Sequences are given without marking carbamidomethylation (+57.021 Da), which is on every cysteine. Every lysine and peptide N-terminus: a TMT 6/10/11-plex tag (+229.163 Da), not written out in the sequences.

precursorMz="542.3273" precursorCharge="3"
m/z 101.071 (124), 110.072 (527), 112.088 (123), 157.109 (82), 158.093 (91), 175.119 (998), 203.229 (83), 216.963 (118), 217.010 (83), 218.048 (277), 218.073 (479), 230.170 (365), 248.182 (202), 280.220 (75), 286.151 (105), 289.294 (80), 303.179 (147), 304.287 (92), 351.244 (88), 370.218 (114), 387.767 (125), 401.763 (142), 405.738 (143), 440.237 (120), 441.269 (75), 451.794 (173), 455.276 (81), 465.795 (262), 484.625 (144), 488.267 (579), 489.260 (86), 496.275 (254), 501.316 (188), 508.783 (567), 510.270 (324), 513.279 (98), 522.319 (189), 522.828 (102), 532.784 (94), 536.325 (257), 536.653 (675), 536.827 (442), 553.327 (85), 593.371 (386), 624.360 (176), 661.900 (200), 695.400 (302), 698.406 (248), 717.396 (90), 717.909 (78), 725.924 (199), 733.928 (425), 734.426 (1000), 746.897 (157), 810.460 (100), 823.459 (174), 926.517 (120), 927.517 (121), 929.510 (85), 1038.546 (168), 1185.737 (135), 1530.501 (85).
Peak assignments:
- immonium Q, 101.071
- immonium H, 110.072
- immonium R-NH3, 112.088
- y1-H2O+, 157.109
- y1-NH3+, 158.093
- y1+, 175.119
- tag ion, 230.170
- y2-NH3+, 286.151
- y2+, 303.179
- b2++, 351.244
- b3++, 401.763
- y3+, 440.237
- b4++, 465.795
- b5++, 501.316
- precursor-H2O+++, 536.325
- precursor-NH3+++, 536.653
- b6++, 536.827
- y4+, 553.327
- b7++, 593.371
- y5+, 624.360
- b8++, 661.900
- y6+, 695.400
- b9++, 725.924
- y7+, 823.459
- y9+, 1038.546
- b7+, 1185.737
Assignment: KNTQAALHQR
Est. probability: 0.99
Calculated monoisotopic mass: 1623.9575 Da | Intensity explained: 48% | Bonds covered: 9 of 9 | Protein match: Early endosome antigen 1 (Eea1, A0A8I6AIN6) | Neutral mass: 1623.960 Da

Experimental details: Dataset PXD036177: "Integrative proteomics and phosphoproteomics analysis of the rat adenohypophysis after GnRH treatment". organism=Rattus norvegicus. Recorded for this sample: material: adenohypophysis; multiplexed conditions: negative control and GnRH (gonadorelin) treated. Digest: trypsin. Instrument: Q Exactive HF, HCD.